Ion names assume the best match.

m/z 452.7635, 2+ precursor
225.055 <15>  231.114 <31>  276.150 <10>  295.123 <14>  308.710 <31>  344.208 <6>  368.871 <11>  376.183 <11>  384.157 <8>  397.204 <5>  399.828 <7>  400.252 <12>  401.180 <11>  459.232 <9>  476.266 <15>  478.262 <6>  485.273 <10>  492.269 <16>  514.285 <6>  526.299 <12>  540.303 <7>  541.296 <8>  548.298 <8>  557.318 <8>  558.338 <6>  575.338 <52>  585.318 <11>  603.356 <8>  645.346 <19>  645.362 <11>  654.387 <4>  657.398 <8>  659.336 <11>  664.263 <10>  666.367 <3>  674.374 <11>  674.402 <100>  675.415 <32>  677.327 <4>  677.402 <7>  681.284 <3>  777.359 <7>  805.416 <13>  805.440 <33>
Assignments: y2 (276.150), y4 (476.266), y5 (575.338), y6 (674.402), y7 (805.440), b2 (231.114), y5-H2O (557.318)
Proposed sequence: VMVVLSEK
Probability correct: 90%
Calculated monoisotopic mass: 903.5099 Da
Error: +2.8 ppm
Intensity explained: 40%
Order not fixed by the main ion series: L5-S6, E7-K8

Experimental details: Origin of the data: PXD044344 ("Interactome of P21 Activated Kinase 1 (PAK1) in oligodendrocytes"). Organism: Rattus norvegicus. RIPA lysates of primary rat oligodendrocytes (4 days in vitro); anti-PAK1 immunoprecipitation on protein A/G magnetic beads; short SDS-PAGE, in-gel trypsin digestion, C18 StageTips; nanoElute C18 (Aurora 25 cm) on timsTOF Pro, DDA-PASEF. Sample details: material: primary oligodendrocyte culture cells; treatment: anti-PAK1 immunoprecipitation; time: 4 days in vitro; extract: PAK1 immunoprecipitate, in-gel trypsin digest. The protein sample was treated with trypsin for digestion. These spectra were measured on timsTOF Pro.